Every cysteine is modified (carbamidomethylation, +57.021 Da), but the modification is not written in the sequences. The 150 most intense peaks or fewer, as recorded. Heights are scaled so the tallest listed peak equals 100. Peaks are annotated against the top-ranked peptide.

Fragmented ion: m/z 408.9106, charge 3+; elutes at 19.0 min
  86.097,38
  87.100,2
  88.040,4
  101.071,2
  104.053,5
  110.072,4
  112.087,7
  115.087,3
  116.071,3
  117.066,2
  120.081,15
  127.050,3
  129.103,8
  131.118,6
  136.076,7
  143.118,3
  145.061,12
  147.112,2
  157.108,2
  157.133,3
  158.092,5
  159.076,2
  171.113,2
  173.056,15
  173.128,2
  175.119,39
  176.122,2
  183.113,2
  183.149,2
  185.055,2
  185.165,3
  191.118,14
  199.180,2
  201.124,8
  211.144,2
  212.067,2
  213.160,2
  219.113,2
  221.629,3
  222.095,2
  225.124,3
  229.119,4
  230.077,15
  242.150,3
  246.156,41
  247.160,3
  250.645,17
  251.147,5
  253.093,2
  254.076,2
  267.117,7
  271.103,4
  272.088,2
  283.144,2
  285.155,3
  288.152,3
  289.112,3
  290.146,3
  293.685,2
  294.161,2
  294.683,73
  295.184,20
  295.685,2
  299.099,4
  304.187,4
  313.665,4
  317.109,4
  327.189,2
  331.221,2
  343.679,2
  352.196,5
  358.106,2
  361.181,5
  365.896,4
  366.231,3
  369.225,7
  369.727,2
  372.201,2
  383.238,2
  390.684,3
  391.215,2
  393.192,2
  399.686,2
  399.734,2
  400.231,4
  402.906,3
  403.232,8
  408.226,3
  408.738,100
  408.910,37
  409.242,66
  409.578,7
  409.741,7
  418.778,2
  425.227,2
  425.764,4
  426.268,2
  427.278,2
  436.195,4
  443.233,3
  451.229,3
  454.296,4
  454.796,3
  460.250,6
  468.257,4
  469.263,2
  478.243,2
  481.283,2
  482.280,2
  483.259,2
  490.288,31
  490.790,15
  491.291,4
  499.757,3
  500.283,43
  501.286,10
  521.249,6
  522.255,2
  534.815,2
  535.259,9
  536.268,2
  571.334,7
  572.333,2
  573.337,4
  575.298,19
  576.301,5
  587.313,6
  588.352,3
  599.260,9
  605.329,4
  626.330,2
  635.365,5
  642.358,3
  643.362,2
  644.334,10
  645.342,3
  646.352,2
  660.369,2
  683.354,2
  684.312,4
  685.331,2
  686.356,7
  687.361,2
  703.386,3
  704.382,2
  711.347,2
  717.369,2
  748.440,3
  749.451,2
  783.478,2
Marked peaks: 175.119 -> y_1 +R, 246.156 -> y_2 +A, 361.181 -> y_3 +D, 460.250 -> y_4 +V, 573.337 -> y_5 +L, 783.478 -> y_7 +PL, 365.896 -> y_9^3+ +RR, 221.629 -> b_3^2+ +ERR, 383.238 -> b_6^2+ +PLL, 490.288 -> b_8^2+ +VD, 157.108 -> y_1-H2O, 158.092 -> y_1-NH3, 425.227 -> b_3-NH3, 635.365 -> b_5-NH3, 748.440 -> b_6-NH3, 481.283 -> b_8-H2O^2+, 402.906 -> precursor-H2O^3+, 403.232 -> precursor-NH3^3+, 408.910 -> precursor^3+, 86.097 -> Imm-L/I, 88.040 -> Imm-D, 112.087 -> Imm-R-NH3, 87.100 -> Imm-L/I 13C, 176.122 -> y_1 13C, 247.160 -> y_2 13C, 366.231 -> y_9^3+ 13C, 490.790 -> b_8^2+ 13C, 491.291 -> b_8^2+ 13C2
Interpretation: ERRPLLVDAR
Probability: 99%
Close rivals: -
Error: +0.1 ppm | Bonds covered: 7 of 9 | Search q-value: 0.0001 | Protein: LmbE-like protein (FRAAL5288, Q0RF30) | Protein positions: 260-269 | Protein's organism: Frankia alni | Precursor neutral mass: 1223.710 Da | Stretches of unproven order: P4-L5

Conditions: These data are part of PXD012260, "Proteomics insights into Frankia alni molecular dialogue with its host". The sample was taken from Frankia alni ACN14a. Recorded for this sample: strain: ACN14a. Cleaved with trypsin. Spectra were acquired on Q Exactive.